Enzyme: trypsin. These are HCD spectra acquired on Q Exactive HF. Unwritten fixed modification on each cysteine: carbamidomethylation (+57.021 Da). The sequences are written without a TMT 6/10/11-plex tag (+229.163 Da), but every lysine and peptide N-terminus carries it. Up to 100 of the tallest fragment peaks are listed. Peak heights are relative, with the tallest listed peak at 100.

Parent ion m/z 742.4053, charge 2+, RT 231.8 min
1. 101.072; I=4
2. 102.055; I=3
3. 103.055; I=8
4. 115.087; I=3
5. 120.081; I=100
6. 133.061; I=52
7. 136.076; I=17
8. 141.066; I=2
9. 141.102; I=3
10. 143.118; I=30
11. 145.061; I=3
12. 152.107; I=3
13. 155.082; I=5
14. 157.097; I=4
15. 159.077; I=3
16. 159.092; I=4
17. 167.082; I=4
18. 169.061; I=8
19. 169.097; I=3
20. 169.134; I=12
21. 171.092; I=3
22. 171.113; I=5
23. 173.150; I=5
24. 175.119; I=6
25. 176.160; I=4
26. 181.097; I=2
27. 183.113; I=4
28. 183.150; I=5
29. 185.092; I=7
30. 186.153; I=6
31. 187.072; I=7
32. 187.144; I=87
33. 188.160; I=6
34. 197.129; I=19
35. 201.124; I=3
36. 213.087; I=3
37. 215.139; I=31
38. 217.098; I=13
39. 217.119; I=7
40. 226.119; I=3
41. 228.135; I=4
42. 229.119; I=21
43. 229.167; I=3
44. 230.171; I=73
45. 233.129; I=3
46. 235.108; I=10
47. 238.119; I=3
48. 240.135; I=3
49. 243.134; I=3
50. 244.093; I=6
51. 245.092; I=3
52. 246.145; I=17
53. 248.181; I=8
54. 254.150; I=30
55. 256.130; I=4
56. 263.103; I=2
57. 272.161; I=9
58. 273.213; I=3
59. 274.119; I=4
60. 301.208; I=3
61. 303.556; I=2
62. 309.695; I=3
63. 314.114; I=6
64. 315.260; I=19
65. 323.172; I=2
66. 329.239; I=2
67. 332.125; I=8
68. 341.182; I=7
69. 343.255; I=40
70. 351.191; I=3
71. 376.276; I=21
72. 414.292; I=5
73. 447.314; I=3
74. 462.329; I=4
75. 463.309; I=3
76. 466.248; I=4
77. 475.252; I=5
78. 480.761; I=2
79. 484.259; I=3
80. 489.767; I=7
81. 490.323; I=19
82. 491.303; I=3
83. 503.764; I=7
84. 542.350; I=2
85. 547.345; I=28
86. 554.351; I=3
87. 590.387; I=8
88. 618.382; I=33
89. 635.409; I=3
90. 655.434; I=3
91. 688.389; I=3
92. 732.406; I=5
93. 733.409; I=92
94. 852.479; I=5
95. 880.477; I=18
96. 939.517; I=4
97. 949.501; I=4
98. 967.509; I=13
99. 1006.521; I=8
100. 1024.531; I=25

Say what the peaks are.
y1 (133.061); y2 (246.145); b1 (343.255); b2 (490.323); b3 (547.345); b4 (618.382); b5 (733.409); b6 (880.477); b7 (967.509); b8 (1024.531); y2-H2O (228.135); y2-NH3 (229.119); b7-H2O (949.501); b8-H2O (1006.521); a1 (315.260); a2 (462.329); a4 (590.387); a6 (852.479); a7 (939.517); int GL-CO (143.118); int SG (145.061); int AD-CO (159.077); int GL (171.113); int AD (187.072); int LT-CO (187.144); int LT-H2O (197.129); int LT (215.139); int FS-H2O (217.098); int FS (235.108); int GAD (244.093); int GLT-H2O (254.150); int DF (263.103); int GLT (272.161); imm(F) (120.081); whole tag (230.171)

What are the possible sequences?
LFGADFSGLTLN - confident, 99%

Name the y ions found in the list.
y1 and y2.

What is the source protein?
Apple domain-containing protein (EMIHUDRAFT_97208, R1B7V8), residues 273 to 284.